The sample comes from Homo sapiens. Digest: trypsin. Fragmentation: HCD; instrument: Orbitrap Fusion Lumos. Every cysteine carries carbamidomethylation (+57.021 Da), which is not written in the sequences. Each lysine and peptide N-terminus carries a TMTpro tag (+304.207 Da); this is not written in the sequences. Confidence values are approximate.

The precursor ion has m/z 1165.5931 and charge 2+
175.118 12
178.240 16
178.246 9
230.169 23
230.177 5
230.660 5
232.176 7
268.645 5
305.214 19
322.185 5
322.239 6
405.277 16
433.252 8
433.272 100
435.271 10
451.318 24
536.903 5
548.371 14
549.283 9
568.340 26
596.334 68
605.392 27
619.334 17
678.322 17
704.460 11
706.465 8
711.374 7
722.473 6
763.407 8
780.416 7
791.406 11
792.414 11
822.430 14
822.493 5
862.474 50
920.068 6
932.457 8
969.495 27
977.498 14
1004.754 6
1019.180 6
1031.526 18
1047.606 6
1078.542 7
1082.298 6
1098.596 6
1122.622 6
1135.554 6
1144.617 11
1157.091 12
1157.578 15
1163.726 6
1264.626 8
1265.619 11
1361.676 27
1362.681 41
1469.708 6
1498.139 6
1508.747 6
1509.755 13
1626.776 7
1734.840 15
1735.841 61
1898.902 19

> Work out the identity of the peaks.
y1 175.118; y2 322.185; y3 435.271; y6 763.407; y7 862.474; y8 977.498; y9 1078.542; y10 1264.626; y11 1361.676; y12 1508.747; y14 1734.840; b1 433.272; b2 596.334; b4 822.430; b5 969.495; a1 405.277; a2 568.340; whole tag 305.214; y10 M+1 1265.619; y11 M+1 1362.681

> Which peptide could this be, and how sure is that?
QYPEFPWTDVQAEIFR
ID confidence: 99%
Close rivals: none

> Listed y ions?
y1, y2, y3, y6, y7, y8, y9, y10, y11, y12 and y14.

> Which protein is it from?
Tubulin--tyrosine ligase-like protein 12 (TTLL12, Q14166), residues 538 to 553.

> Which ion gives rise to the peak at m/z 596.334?
At m/z 596.334: b2, corresponding to the first 2 residues (QY), charge 1+.